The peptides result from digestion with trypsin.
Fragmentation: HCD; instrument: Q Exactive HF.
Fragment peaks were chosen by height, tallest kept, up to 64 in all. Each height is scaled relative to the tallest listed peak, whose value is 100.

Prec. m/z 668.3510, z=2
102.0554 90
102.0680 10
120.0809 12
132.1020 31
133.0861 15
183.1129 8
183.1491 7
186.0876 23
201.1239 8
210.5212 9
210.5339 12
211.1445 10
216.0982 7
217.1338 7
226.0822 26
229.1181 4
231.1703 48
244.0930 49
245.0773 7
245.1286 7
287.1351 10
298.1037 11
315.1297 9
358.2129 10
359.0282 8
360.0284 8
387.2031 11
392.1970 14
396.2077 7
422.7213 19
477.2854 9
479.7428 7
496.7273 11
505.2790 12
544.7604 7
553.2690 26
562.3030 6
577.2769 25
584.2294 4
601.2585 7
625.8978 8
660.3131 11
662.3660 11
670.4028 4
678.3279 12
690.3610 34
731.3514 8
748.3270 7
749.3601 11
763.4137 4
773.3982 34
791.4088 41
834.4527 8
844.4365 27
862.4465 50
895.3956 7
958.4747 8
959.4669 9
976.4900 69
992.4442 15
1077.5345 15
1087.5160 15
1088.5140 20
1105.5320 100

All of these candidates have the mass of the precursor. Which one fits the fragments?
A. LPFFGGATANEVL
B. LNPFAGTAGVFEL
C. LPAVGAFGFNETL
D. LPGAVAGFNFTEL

A

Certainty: 0.95
Interpreted peaks:
- imm. E, 102.0554
- imm. F, 120.0809
- y1, 132.1020
- a2, 183.1491
- int. AN, 186.0876
- int. EV-CO, 201.1239
- b2, 211.1445
- int. NE-CO, 216.0982
- int. PF-CO, 217.1338
- int. NE-H2O, 226.0822
- int. EV, 229.1181
- y2, 231.1703
- int. NE, 244.0930
- int. PF, 245.1286
- int. TAN, 287.1351
- int. ANE, 315.1297
- b3, 358.2129
- int. PFF, 392.1970
- a4, 477.2854
- b4, 505.2790
- b5, 562.3030
- int. PFFGGA, 577.2769
- a7, 662.3660
- b7, 690.3610
- a8, 763.4137
- b8-H2O, 773.3982
- b8, 791.4088
- a9, 834.4527
- b9-H2O, 844.4365
- b9, 862.4465
- b10-H2O, 958.4747
- b10-NH3, 959.4669
- b10, 976.4900
- a11, 1077.5345
- b11-H2O, 1087.5160
- b11-NH3, 1088.5140
- b11, 1105.5320